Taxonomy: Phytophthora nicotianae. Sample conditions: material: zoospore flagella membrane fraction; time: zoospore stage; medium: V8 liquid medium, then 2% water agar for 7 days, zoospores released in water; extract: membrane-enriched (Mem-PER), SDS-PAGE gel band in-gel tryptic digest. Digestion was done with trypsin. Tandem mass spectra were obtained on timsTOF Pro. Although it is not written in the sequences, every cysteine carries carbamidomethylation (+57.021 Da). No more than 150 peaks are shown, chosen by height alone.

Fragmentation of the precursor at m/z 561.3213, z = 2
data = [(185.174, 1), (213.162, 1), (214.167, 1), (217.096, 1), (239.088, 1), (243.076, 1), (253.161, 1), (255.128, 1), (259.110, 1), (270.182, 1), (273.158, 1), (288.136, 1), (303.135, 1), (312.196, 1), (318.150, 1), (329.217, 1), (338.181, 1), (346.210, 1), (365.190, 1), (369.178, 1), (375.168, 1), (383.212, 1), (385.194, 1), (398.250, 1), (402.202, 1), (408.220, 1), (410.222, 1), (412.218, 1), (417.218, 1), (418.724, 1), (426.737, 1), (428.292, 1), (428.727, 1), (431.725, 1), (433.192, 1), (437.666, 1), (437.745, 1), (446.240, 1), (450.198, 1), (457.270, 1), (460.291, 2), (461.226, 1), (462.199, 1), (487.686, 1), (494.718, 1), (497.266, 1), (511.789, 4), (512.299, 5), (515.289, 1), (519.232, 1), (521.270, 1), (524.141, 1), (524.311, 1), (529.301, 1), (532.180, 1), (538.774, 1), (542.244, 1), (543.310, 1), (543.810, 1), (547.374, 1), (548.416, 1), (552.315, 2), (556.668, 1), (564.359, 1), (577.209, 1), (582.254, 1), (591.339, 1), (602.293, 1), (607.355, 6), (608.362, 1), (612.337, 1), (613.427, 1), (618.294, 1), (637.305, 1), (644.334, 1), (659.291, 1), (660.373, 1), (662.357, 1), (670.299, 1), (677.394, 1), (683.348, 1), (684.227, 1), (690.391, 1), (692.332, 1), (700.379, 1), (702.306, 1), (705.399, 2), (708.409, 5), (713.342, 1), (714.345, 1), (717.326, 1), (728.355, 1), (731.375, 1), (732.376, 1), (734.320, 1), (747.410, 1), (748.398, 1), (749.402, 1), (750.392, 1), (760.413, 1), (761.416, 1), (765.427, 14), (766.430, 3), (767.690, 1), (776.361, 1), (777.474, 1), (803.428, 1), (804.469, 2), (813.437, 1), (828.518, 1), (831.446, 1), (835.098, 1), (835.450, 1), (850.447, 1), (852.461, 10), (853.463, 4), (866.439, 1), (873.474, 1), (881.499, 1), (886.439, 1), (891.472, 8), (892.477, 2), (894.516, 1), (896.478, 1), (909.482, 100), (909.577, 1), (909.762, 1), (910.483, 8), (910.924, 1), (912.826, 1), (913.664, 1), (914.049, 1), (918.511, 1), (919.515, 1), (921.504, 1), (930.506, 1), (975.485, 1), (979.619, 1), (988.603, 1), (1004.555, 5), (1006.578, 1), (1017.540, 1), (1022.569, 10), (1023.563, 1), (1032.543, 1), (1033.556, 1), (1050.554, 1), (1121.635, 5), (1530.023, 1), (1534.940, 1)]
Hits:
  VIGSGTFSVVR - confident, 99%
Mods: none | Molecular formula: C50H84N14O15 | Cleavages seen: 7 of 10 | Observed mass: 1120.628 Da | Stretches of unproven order: S8-R11
Identified fragments: 909.48 [y9+]; 765.43 [y7+]; 852.46 [y8+]; 1022.57 [y10+]; 891.47 [y9-H2O+]; 910.48 [y9+ 13C]; 607.36 [y5+]; 1004.56 [y10-H2O+]; 708.41 [y6+]; 1121.64 [prec+]; 853.46 [y8+ 13C]; 511.79 [y10++]; 766.43 [y7+ 13C]; 460.29 [y4+]; 552.32 [prec-H2O++]; 892.48 [y9-H2O+ 13C]; 446.24 [y9-H2O++]; 608.36 [y5+ 13C]; 270.18 [b3+]; 747.41 [y7-H2O+]; 731.38 [b8-H2O+]; 690.39 [y6-H2O+]; 213.16 [b2+]; 662.36 [b7+]; 426.74 [y8++]; 732.38 [b8-H2O+ 13C]; 748.40 [y7-NH3+]; 515.29 [b6+]